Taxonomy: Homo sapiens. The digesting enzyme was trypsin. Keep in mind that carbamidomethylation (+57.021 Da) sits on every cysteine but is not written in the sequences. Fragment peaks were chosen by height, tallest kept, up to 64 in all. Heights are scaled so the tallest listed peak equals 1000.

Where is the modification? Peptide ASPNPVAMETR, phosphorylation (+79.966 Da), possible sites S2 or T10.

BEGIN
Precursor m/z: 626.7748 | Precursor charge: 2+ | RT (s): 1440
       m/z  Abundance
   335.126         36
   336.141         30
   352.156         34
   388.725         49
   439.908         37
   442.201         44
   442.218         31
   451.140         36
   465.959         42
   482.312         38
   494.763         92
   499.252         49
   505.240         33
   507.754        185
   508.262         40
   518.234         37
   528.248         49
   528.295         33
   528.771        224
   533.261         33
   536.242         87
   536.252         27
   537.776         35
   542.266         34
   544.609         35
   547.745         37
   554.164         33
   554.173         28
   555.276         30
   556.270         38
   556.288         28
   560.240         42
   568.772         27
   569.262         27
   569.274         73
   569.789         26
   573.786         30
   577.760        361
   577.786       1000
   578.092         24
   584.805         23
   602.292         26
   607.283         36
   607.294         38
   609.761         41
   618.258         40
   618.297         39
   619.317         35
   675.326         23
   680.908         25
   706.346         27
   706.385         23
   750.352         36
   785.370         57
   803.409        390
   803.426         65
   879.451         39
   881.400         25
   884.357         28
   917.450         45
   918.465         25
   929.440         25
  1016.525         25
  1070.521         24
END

y9++ at 507.754, y7 at 803.409 and y8 at 917.450 can be explained by S2 but not by T10. The site of modification is S2; the peptide is AS[Phospho]PNPVAMETR.

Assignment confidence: 99%
Fragment matches: y4 (536.252), y5 (607.283), y6 (706.346), y7 (803.409), y8 (917.450), y9++ (507.754), y4-H2O (518.234), y9-NH3++ (499.252), y10-H3PO4++ (542.266), b4-H3PO4 (352.156), b7-H3PO4 (619.317), b8-H3PO4 (750.352), p-H3PO4++ (577.786), p-NH3++ (618.258), internal PVAME (528.248)